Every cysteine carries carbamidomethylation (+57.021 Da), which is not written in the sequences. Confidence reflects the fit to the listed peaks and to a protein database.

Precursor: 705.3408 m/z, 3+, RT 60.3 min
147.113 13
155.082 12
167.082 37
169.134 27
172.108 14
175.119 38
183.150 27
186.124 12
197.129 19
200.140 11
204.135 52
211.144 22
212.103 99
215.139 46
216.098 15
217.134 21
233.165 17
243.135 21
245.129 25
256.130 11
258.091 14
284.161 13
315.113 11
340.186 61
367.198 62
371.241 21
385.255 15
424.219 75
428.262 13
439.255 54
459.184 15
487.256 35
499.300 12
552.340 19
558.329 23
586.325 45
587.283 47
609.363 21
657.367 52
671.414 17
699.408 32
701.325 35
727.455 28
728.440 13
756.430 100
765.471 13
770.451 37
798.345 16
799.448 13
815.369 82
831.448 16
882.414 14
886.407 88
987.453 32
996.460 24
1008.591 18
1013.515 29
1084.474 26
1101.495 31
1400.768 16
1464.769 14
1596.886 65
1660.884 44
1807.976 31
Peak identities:
147.113  y1
155.082  internal-GP
183.150  internal-PL-CO
186.124  y2-H2O
204.135  y2
211.144  internal-PL
215.139  internal-LE-CO
216.098  internal-NT
217.134  a2
243.135  internal-LE
245.129  b2
258.091  internal-PC
315.113  internal-GPC
340.186  internal-PLE
367.198  y3
424.219  y4
439.255  internal-PLEV
487.256  b4
552.340  internal-PLEVL
558.329  a5
586.325  b5
587.283  y5
609.363  internal-PLEVLG
671.414  a6
699.408  b6
701.325  y6
728.440  a7
756.430  b7
798.345  y7-NH3
815.369  y7
886.407  y8
987.453  y9
1013.515  b9
1084.474  y10-NH3
1101.495  y10
Best hit: FPLEVLGPCNTANNYGYGK, 99%
Molecular formula: C95H140N24O29S
Theoretical neutral mass: 2112.9939 Da
Matched intensity: 62%
Cleavages seen: 15 of 18
Residues the ladder does not order: F1-P2, L3-E4, P8-C9

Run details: The sample was taken from Schistosoma mansoni. Conditions of this sample: material: esophageal fragment; time: adult, 45 days after mouse infection. Peptides were produced with trypsin as the protease.